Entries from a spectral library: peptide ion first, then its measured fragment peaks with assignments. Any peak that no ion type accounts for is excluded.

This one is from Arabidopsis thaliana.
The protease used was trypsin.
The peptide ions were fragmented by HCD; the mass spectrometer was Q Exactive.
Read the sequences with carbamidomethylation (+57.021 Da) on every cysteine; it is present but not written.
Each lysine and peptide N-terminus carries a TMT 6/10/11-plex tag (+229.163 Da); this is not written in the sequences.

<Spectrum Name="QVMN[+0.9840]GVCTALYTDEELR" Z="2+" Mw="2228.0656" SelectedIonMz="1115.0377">
<mz>175.119 230.170 288.202 330.233 358.228 417.244 429.300 457.297 546.287 560.343 588.339 661.321 703.364 760.389 859.454 1038.507 1092.508 1106.030 1106.517 1109.555 1191.561 1192.585 1304.658 1370.629 1526.707 1641.724</mz>
<h>235 465 252 249 698 64 143 478 427 67 309 86 999 109 104 84 66 100 267 70 82 65 120 62 508 104</h>
<assignment>"y1" "tag ion" "y2" "a1" "b1" "y3" "a2" "b2" "y4" "a3" "b3" "y5" "b4" "b5" "b6" "y8" "y9-NH3" "parent-H2O^2" "parent-NH3^2" "y9" "b9" "y10-H2O" "b10" "y11" "y13" "y14"</assignment>
</Spectrum>
How sure: 99%

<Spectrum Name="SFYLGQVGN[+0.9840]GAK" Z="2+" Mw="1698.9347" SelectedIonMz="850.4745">
<mz>230.170 289.207 317.202 376.275 436.275 447.311 464.269 504.333 599.339 619.360 627.333 676.382 712.421 740.417 775.449 797.440 841.466 841.968 897.505 903.513 925.495 960.529 1024.562 1073.617 1081.581 1196.615</mz>
<h>404 45 181 188 75 68 255 999 124 172 442 362 49 283 171 141 104 132 96 57 320 283 180 119 88 350</h>
<assignment>"tag ion" "a1" "b1" "y1" "a2" "y2" "b2" "y3" "a3" "y4" "b3" "y5" "a4" "b4" "y6" "b5" "parent-H2O^2" "parent-NH3^2" "a6" "y7" "b6" "y8" "b7" "y9" "b8" "b9"</assignment>
</Spectrum>
How sure: 99%